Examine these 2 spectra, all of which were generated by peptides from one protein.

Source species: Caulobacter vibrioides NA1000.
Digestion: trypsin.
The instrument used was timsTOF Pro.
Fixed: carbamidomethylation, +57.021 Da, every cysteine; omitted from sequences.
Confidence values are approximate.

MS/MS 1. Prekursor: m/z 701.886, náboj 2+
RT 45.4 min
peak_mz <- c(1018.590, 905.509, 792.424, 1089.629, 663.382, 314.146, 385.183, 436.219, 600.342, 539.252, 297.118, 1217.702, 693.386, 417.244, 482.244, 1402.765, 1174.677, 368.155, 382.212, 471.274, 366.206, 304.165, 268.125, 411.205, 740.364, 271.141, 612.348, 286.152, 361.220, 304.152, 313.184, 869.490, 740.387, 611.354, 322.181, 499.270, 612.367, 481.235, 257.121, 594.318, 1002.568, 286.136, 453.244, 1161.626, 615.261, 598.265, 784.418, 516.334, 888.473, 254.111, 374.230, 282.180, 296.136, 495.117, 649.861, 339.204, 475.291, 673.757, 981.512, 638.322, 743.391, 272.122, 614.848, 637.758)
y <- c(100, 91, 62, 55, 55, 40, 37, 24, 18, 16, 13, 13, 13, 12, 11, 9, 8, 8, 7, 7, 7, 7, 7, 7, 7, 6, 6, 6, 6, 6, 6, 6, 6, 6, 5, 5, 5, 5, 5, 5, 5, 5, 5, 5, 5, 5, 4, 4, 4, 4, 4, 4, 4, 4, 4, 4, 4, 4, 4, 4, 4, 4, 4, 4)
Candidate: NAQALLEFVIER [near certain]
Assigned peaks:
ion	m/z
internal AQA	271.141
a3	286.152
b3-H2O	296.136
b3-NH3	297.118
y2	304.165
internal QAL	313.184
b3	314.146
b4-NH3	368.155
b4	385.183
y3	417.244
b5-NH3	481.235
b6-NH3	594.318
y10-H2O^2	600.342
b6	611.354
y5	663.382
b7	740.387
y6	792.424
y7-NH3	888.473
y7	905.509
y8	1018.590
y9	1089.629
y10	1217.702
precursor	1402.765

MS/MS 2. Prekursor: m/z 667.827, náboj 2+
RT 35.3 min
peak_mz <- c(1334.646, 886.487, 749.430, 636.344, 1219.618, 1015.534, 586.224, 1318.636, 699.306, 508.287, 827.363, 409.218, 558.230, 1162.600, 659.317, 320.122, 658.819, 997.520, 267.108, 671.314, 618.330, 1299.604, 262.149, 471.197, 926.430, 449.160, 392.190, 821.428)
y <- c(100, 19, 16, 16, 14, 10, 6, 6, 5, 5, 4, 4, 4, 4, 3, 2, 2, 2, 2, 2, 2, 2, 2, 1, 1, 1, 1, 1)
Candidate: DGFEHLQVFSR [near certain]
Assigned peaks:
ion	m/z
y2	262.149
internal EH	267.108
b3	320.122
y3-NH3	392.190
y3	409.218
b4	449.160
internal GFEH	471.197
y4	508.287
a5	558.230
b5	586.224
y5-H2O	618.330
y5	636.344
precursor-H2O^2	658.819
precursor-NH3^2	659.317
a6	671.314
b6	699.306
y6	749.430
b7	827.363
y7	886.487
b8	926.430
y8-H2O	997.520
y8	1015.534
y9	1162.600
y10	1219.618
precursor	1334.646

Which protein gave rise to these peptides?
DNA topoisomerase 4 subunit B (parE, O54479).

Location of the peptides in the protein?
DGFEHLQVFSR (187-197), NAQALLEFVIER (427-438).

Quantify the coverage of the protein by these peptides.
Sequence coverage: 23/695 residues, 3%.